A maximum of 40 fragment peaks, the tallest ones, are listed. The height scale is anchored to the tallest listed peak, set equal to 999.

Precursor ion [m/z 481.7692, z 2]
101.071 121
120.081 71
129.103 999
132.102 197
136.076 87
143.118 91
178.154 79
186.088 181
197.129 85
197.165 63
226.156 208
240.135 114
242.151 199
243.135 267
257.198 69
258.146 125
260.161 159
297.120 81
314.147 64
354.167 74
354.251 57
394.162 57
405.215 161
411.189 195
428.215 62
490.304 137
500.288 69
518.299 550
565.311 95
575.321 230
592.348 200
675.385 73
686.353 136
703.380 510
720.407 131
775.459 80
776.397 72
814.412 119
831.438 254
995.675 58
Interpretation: KEFIGQQL
Confidence in the match: very strong, 99%
Not ruled out: n/a
PTMs: none; Calculated mass: 961.5233 Da; Matched intensity: 58%; Protein match: Condensin complex subunit 3 (NCAPG, Q9BPX3); Location: 398-405; Protein's organism: Homo sapiens; Order not shown by the fragments: K1-E2
Fragment ions:
- immonium Q, 101.07
- immonium F, 120.08
- y(1), 132.10
- GQ internal, 186.09
- b(2)-18, 240.14
- y(2)-18, 242.15
- y(2)-17, 243.14
- b(2), 258.15
- y(2), 260.16
- GQQ internal, 314.15
- b(3), 405.22
- y(4)-17, 428.22
- a(4), 490.30
- b(4)-18, 500.29
- b(4), 518.30
- b(5), 575.32
- a(6), 675.39
- b(6)-17, 686.35
- b(6), 703.38
- b(7)-17, 814.41
- b(7), 831.44

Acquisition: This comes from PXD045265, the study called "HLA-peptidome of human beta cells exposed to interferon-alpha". The analysed material came from Homo sapiens. Sample details: strain: ECN90 beta-cell line; material: pancreatic beta cells; treatment: interferon-alpha; fraction: odd HPLC fractions pool. Sample preparation did not include digestion with a protease. These spectra were measured on Q Exactive HF.